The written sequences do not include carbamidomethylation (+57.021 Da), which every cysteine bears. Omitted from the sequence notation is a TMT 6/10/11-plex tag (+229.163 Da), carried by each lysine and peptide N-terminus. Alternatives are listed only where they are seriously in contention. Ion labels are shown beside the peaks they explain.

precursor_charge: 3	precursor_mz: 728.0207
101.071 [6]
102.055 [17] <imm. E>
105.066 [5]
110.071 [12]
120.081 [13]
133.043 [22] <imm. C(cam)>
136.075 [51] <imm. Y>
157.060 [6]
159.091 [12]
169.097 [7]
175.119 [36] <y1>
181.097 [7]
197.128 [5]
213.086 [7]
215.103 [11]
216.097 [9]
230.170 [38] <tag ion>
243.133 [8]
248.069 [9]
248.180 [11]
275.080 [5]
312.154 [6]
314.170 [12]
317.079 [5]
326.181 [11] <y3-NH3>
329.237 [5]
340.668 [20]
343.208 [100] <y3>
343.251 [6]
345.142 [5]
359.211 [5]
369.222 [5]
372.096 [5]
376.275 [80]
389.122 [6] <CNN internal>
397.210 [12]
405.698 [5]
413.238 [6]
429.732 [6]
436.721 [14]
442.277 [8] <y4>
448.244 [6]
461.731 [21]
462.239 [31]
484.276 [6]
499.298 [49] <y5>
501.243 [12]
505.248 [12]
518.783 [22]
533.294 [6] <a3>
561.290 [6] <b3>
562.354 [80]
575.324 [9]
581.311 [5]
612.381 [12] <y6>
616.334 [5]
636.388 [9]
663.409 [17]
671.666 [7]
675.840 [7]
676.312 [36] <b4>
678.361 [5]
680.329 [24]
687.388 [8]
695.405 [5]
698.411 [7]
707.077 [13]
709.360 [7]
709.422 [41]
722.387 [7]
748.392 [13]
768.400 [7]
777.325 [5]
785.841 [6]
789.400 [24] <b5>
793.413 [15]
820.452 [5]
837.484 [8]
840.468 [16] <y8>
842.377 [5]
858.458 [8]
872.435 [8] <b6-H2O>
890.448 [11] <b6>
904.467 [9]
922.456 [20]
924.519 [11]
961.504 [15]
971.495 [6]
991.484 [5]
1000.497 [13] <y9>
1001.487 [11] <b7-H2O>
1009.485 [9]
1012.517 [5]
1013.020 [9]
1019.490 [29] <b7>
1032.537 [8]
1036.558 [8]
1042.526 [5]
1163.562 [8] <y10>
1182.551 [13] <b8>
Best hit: MAEDLTEYCNNLGVPAR [confident]
PTMs: only the fixed ones | Organism: Oceanidesulfovibrio marinus | Precursor neutral mass: 2181.040 Da | Residues the ladder does not order: M1-E3, P15-A16

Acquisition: The sample was obtained from Oceanidesulfovibrio marinus. The sample: run type: fraction series; strain: CS1; material: cells. Protein cleavage by trypsin. Which instrument and fragmentation? Q Exactive Plus and HCD.